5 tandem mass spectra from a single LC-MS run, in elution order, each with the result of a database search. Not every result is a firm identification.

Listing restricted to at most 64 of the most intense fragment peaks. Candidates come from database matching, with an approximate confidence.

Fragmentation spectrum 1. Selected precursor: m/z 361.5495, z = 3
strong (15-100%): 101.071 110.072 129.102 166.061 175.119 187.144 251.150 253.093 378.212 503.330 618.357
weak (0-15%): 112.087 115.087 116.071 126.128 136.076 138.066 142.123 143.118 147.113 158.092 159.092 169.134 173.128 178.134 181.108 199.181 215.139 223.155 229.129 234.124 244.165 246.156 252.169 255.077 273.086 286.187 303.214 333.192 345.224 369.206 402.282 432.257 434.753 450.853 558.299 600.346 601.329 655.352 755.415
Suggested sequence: TLIHDTVKR
Probability: 99%
Residues the ladder does not order: T1-L2
Ion assignments:
m/z 175.119: y1
m/z 303.214: y2
m/z 402.282: y3
m/z 503.330: y4
m/z 252.169: y4++
m/z 618.357: y5
m/z 755.415: y6
m/z 378.212: y6++
m/z 434.753: y7++
m/z 215.139: b2
m/z 158.092: y1-NH3
m/z 286.187: y2-NH3
m/z 600.346: y5-H2O
m/z 601.329: y5-NH3
m/z 369.206: y6-H2O++
m/z 187.144: a2
m/z 223.155: internal IH-CO
m/z 251.150: internal IH
m/z 253.093: internal HD
m/z 110.072: Imm-H
m/z 112.087: Imm-R-NH3

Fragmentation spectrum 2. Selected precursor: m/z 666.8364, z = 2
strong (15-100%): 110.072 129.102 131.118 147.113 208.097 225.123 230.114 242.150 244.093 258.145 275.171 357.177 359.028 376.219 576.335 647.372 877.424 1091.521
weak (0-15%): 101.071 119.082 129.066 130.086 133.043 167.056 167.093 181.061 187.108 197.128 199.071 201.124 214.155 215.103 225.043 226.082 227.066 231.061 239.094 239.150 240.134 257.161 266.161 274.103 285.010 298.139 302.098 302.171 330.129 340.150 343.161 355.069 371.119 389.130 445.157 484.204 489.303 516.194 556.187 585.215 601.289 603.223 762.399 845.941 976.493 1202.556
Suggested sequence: LQDVDDASITQK
Probability: 99%
Residues the ladder does not order: L1-Q2
Ion assignments:
m/z 147.113: y1
m/z 275.171: y2
m/z 376.219: y3
m/z 489.303: y4
m/z 576.335: y5
m/z 647.372: y6
m/z 762.399: y7
m/z 877.424: y8
m/z 976.493: y9
m/z 1091.521: y10
m/z 242.150: b2
m/z 357.177: b3
m/z 129.102: y1-H2O
m/z 130.086: y1-NH3
m/z 257.161: y2-H2O
m/z 258.145: y2-NH3
m/z 1202.556: y11-NH3
m/z 601.289: y11-H2O++
m/z 225.123: b2-NH3
m/z 340.150: b3-NH3
m/z 214.155: a2
m/z 187.108: internal DV-CO
m/z 201.124: internal SI
m/z 215.103: internal DV
m/z 230.114: internal TQ
m/z 231.061: internal DD
m/z 244.093: internal QD
m/z 274.103: internal DAS
m/z 302.098: internal DDA
m/z 302.171: internal SIT
m/z 330.129: internal DVD
m/z 343.161: internal QDV
m/z 389.130: internal DDAS
m/z 445.157: internal DVDD
m/z 101.071: Imm-Q

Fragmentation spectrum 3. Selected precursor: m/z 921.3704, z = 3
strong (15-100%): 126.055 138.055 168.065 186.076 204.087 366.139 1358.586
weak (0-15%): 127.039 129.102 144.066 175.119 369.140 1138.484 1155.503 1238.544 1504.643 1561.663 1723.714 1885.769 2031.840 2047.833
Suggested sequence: no peptide assigned

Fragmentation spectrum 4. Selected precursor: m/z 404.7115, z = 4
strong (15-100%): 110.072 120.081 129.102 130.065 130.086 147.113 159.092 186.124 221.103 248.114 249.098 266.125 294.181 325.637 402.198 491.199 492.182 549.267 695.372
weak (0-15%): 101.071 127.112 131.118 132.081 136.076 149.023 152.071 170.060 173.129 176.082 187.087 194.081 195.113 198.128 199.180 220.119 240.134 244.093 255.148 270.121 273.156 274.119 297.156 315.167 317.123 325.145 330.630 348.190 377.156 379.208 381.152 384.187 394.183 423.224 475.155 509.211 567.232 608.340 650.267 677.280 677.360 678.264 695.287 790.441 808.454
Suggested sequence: IQHQDWLSGKEFK
Probability: 99%
Residues the ladder does not order: I1-H3, Q4-W6, G9-K10
Ion assignments:
m/z 147.113: y1
m/z 294.181: y2
m/z 423.224: y3
m/z 608.340: y5
m/z 695.372: y6
m/z 348.190: y6++
m/z 808.454: y7
m/z 379.208: b3
m/z 129.102: y1-H2O
m/z 130.086: y1-NH3
m/z 677.360: y6-H2O
m/z 790.441: y7-H2O
m/z 273.156: internal SGK
m/z 297.156: internal GKE-H2O
m/z 315.167: internal GKE
m/z 381.152: internal HQD
m/z 394.183: internal QHQ
m/z 402.198: internal SGKE
m/z 509.211: internal QHQD
m/z 567.232: internal HQDW
m/z 101.071: Imm-Q
m/z 110.072: Imm-H
m/z 120.081: Imm-F
m/z 159.092: Imm-W

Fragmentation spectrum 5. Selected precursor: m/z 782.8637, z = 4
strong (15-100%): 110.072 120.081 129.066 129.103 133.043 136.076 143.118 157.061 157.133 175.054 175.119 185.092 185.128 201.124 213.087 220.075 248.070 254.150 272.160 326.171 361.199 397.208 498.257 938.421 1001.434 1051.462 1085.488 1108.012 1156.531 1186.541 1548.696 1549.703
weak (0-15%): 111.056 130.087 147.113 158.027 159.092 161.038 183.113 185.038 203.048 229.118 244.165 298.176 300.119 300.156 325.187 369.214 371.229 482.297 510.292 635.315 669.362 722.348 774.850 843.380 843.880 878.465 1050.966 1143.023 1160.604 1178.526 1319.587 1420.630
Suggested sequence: C[+57.0215]SPDLALSALVSDNHGATYAFSESHHWR
Probability: 99%
Residues the ladder does not order: C1-S2, P3-L7, A9-L10, S12-N14, G16-A17, S22-E23
Ion assignments:
m/z 175.119: y1
m/z 361.199: y2
m/z 498.257: y3
m/z 635.315: y4
m/z 722.348: y5
m/z 938.421: y7
m/z 1085.488: y8
m/z 1156.531: y9
m/z 1319.587: y10
m/z 1420.630: y11
m/z 1548.696: y13
m/z 774.850: y13++
m/z 843.380: y14++
m/z 1001.434: y17++
m/z 1050.966: y18++
m/z 1143.023: y20++
m/z 1186.541: y21++
m/z 248.070: b2
m/z 133.043: a1
m/z 220.075: a2
m/z 129.066: internal GA
m/z 157.133: internal LA-CO
m/z 183.113: internal LS-H2O
m/z 185.092: internal SP
m/z 185.128: internal LA
m/z 201.124: internal LS
m/z 213.087: internal PD
m/z 229.118: internal DL
m/z 254.150: internal ALS-H2O
m/z 272.160: internal ALS
m/z 300.119: internal SPD
m/z 300.156: internal DLA
m/z 326.171: internal PDL
m/z 371.229: internal SALV
m/z 397.208: internal PDLA
m/z 510.292: internal PDLAL
m/z 110.072: Imm-H
m/z 120.081: Imm-F
m/z 136.076: Imm-Y
m/z 159.092: Imm-W
m/z 843.880: y14++ M+1
m/z 1051.462: y18++ M+1
m/z 1549.703: y13 M+1

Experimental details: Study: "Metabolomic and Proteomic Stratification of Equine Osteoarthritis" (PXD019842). The biological source of the sample is Equus caballus. The sample: material: synovial fluid; extract: native (no depletion). Digestion of the proteins employed trypsin. For these measurements the instrument was Q Exactive.